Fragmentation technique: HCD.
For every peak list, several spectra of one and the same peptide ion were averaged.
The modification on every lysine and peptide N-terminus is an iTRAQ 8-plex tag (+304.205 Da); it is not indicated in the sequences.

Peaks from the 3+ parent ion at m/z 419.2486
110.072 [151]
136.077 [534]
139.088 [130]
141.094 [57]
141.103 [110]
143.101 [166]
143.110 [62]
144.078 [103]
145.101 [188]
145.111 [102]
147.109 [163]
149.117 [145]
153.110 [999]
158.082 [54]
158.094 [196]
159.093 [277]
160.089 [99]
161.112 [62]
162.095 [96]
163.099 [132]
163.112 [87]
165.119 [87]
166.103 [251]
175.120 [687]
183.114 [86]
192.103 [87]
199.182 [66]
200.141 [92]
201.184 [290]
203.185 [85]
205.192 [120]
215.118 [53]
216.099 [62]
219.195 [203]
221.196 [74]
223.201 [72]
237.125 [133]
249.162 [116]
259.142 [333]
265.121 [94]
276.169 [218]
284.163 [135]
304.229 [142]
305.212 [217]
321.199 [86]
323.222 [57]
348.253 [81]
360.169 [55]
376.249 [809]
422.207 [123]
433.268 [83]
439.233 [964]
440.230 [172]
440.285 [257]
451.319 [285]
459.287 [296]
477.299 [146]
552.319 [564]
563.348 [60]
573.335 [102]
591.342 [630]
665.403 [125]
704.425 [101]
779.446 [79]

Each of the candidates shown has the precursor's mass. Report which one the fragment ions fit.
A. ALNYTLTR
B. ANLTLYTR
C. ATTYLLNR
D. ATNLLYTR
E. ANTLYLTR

D.

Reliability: confident
Assignments: 175.12 -> y1 +R; 276.17 -> y2 +T; 439.23 -> y3 +Y; 552.32 -> y4 +L; 665.40 -> y5 +L; 779.45 -> y6 +N; 376.25 -> b1 +A; 477.30 -> b2 +T; 591.34 -> b3 +N; 704.43 -> b4 +L; 158.09 -> y1-NH3; 259.14 -> y2-NH3; 422.21 -> y3-NH3; 459.29 -> b2-H2O; 573.34 -> b3-H2O; 348.25 -> a1; 563.35 -> a3; 216.10 -> int. TN; 237.13 -> int. YT-CO; 265.12 -> int. YT; 136.08 -> Imm-Y; 305.21 -> tag ion; 440.23 -> y3 iso1